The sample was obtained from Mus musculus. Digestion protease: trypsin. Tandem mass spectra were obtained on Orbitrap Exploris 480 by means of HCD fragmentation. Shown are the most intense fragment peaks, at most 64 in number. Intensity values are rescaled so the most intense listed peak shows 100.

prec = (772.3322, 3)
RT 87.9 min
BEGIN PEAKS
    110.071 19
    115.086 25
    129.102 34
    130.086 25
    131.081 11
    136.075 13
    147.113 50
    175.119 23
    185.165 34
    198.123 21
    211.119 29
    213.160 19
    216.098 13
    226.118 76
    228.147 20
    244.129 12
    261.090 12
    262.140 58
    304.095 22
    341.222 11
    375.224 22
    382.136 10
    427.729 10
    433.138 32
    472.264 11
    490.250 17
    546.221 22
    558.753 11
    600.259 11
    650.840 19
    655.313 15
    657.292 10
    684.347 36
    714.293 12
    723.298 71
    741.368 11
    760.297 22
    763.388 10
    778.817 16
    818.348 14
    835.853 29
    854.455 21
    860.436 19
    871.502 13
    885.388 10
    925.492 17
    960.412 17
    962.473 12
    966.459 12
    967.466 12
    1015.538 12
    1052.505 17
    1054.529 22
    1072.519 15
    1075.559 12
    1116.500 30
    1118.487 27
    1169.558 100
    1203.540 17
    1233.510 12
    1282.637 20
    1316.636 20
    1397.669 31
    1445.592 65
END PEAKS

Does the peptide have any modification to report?
Yes. Mods: carbamidomethylation on C16 and carbamidomethylation on C18.

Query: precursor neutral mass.
2313.975 Da, the result of (m/z minus 1.00728) times 3.

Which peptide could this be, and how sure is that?
DGMELVPQPDDGTSIC(cam)QC(cam)HR (confidence 0.99)

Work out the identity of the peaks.
  110.071 imm(H)
  175.119 y_1
  304.095 b_3
  433.138 b_4
  546.221 b_5
  714.293 y_12-H2O 2+
  723.298 y_12 2+
  760.297 y_5
  778.817 y_13-NH3 2+
  835.853 y_14 2+
  885.388 y_15 2+
  960.412 y_7
  1118.487 y_9
  1233.510 y_10
  1445.592 y_12
Further peaks fit a co-eluting peptide: ARPFPDGLAEDIDK (2+), giving y_1 147.113, b_2 228.147, y_2 262.140, y_3 375.224, b_4 472.264, y_4 490.250, b_6 684.347, b_7 741.368, b_8 854.455, y_8 860.436, b_9 925.492, b_10 1054.529, y_10 1072.519, b_11 1169.558, b_12 1282.637, y_12 1316.636, b_13 1397.669